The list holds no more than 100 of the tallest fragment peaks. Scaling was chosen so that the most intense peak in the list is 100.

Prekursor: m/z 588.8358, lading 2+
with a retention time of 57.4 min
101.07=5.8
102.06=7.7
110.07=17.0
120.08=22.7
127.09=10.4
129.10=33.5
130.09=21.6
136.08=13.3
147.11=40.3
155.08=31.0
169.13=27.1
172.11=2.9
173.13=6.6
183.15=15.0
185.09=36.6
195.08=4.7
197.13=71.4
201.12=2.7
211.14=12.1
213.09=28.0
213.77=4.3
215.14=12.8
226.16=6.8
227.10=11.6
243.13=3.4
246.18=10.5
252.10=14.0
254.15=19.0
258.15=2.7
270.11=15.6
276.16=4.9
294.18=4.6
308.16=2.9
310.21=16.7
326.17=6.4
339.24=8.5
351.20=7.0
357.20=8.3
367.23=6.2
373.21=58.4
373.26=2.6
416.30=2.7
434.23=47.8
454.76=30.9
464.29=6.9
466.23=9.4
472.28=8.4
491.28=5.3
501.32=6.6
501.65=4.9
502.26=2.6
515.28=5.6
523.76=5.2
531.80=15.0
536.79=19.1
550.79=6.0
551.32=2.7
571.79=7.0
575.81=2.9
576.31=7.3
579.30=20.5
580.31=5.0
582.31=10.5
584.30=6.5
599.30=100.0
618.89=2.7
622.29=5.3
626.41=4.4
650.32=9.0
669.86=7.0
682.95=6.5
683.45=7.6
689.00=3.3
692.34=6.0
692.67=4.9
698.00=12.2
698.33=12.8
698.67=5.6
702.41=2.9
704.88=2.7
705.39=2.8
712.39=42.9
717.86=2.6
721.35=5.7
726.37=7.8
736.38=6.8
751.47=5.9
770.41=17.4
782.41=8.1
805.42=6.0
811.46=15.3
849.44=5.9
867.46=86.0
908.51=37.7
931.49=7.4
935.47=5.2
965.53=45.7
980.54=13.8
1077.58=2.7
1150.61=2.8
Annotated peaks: 102.06 = imm E, 129.10 = y1-H2O, 130.09 = y1-NH3, 147.11 = y1, 169.13 = a2, 197.13 = b2, 246.18 = y2, 308.16 = int. PEV-H2O, 310.21 = b3, 326.17 = int. PEV, 357.20 = y7^2+, 434.23 = y9^2+, 464.29 = b5, 472.28 = y4, 599.30 = y6-NH3, 705.39 = b8, 770.41 = y8, 849.44 = y9-H2O, 867.46 = y9, 931.49 = b10, 980.54 = y10
What it could be:
  VPLPGPGSPEVK, 99%
Modified residues: none
Elemental formula: C54H89N13O16
Theoretical neutral mass: 1175.6550 Da
Intensity explained: 39%
Bond coverage: 7 of 11
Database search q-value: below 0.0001
Organism: Mus musculus
Further peaks fit a co-eluting peptide: DPGPVIPEPEK (2+, m/z 589.31): 213.09 = b2, 270.11 = b3, 276.16 = y2, 373.21 = y3, 466.23 = b5, 712.39 = y6, 811.46 = y7, 908.51 = y8, 965.53 = y9

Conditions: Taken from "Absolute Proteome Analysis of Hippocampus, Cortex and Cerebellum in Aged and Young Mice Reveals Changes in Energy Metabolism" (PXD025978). This one is from Mus musculus. Brain regions lysed in SDS; MED FASP digestion with LysC then trypsin without cysteine alkylation; LC-MS/MS on Q Exactive HF; MaxQuant analysis with total protein approach quantification. The sample: strain: C57BL/10J; extract: SDS lysate, MED FASP LysC and trypsin digest. Proteins were cut into peptides with trypsin. Precursors were fragmented using HCD; instrument: Q Exactive HF.